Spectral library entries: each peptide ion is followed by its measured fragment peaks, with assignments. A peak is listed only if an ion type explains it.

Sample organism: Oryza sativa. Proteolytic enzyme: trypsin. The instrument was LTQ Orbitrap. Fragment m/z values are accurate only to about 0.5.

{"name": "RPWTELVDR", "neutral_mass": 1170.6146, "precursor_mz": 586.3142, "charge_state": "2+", "mass_to_charge": [577.36, 997.47, 998.56, 1015.48, 670.32, 502.37, 918.48, 175.17, 980.58, 979.48, 882.42, 1016.56, 254.29, 783.42, 883.61, 919.45, 732.31, 671.43, 508.48, 981.68, 653.45, 422.31, 273.17, 503.49, 784.54], "ab": [100, 50, 24, 23, 18, 17, 14, 13, 12, 12, 11, 11, 6, 6, 5, 5, 5, 4, 3, 3, 3, 3, 2, 2, 2], "assignment": ["p-H2O++", "b8", "b8 13C", "y8", "b5", "y4", "y7", "y1", "b8-NH3", "b8-H2O", "b7", "y8 13C", "b2", "b6", "b7 13C", "y7 13C", "y6", "b5 13C", "y8++", "b8-NH3 13C", "b5-NH3", "b3-H2O", "y2-NH3", "y4 13C", "b6 13C"]}
Estimated confidence: 0.99